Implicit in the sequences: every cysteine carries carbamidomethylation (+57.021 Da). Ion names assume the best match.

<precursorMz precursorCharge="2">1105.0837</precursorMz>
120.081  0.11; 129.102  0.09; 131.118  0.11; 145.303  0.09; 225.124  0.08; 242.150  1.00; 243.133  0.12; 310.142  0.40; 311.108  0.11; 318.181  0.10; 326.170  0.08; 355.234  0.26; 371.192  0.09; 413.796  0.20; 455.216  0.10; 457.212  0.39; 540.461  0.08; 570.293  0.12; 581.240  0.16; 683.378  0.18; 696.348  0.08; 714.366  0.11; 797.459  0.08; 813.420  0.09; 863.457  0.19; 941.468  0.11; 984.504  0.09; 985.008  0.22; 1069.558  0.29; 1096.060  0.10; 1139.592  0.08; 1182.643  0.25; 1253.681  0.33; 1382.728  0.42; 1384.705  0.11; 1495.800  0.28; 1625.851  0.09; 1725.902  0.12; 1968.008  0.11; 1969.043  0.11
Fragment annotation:
* 310.142 = y2 +M[+31.9898]K
* 457.212 = y3 +F
* 570.293 = y4 +L
* 683.378 = y5 +L
* 941.468 = y7 +EE
* 1069.558 = y8 +K
* 1182.643 = y9 +L
* 1253.681 = y10 +A
* 1382.728 = y11 +E
* 1495.800 = y12 +I
* 1725.902 = y14 +TE
* 863.457 = y14^2+
* 1968.008 = y16 +LE
* 984.504 = y16^2+
* 242.150 = b2 +LQ
* 355.234 = b3 +L
* 714.366 = b6 +ETE
* 129.102 = y1-18
* 225.124 = b2-17
* 696.348 = b6-18
* 243.133 = int(LE)
* 311.108 = int(FM[+31.9898])
* 371.192 = int(QLE)
* 120.081 = immonium F
Candidate: LQLETEIEALKEELLFM[+31.9898]K (good)
Modifications: dioxidation on M17
Explained intensity: 75%
Backbone bonds with an ion: 13 of 17
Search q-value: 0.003
Protein: Keratin, type I cytoskeletal 18 (KRT18, P05783)
Species: Homo sapiens
Order taken from the database: L1-Q2, T5-E6, M17-K18

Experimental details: Organism of origin: Homo sapiens. Experimental condition: strain: Caco2; material: cell lysate immunoprecipitate; genotype: RAB11 knockdown; treatment: anti-KIF11 immunoprecipitation. Peptides were produced with trypsin as the protease. Instrument used: Q Exactive HF. Fragmentation used: HCD.